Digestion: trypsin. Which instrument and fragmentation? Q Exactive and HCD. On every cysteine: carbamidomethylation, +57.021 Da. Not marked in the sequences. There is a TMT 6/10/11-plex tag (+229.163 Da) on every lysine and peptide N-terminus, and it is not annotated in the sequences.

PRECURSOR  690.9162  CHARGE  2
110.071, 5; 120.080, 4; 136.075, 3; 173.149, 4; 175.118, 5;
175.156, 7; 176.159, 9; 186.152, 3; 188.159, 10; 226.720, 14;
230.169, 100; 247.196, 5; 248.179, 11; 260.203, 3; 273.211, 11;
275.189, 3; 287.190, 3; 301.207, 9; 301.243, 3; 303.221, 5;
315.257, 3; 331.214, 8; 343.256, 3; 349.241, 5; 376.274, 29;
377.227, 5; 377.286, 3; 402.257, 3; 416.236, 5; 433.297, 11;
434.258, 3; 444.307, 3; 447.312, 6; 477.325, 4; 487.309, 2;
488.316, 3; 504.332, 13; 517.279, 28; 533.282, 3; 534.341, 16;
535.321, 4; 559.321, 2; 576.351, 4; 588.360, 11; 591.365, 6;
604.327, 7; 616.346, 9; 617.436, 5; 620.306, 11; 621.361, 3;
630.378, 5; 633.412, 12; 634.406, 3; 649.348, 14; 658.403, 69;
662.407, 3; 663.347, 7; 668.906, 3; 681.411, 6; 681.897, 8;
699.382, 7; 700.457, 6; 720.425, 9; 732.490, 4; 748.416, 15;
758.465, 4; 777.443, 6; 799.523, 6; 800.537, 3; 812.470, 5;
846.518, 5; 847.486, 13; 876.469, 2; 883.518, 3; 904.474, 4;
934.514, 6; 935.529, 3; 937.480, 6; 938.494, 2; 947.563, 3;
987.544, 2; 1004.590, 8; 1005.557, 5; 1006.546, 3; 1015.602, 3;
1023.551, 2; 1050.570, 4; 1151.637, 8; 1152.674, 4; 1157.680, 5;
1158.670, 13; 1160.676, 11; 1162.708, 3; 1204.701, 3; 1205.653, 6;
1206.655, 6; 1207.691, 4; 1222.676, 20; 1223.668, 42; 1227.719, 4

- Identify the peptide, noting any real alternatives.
  FGTNVVSAK
Estimated probability: 90%

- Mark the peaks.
  230.169  cleaved tag
376.274  y1
534.341  y3
748.416  b5
649.348  b4
847.486  b6
633.412  y4
720.425  a5
1004.590  y8
681.897  precursor-H2O++
447.312  y2
934.514  b7
1005.557  b8
349.241  a1
846.518  y6
732.490  y5
120.080  F immonium
434.258  b2
621.361  a4
634.406  y4 13C
947.563  y7
1006.546  b8 13C
935.529  b7 13C
987.544  b8-H2O

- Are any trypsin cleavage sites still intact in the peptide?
  The peptide contains none.

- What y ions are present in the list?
  y1, y2, y3, y4, y5, y6, y7 and y8.

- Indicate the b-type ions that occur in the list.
  b2, b4, b5, b6, b7 and b8.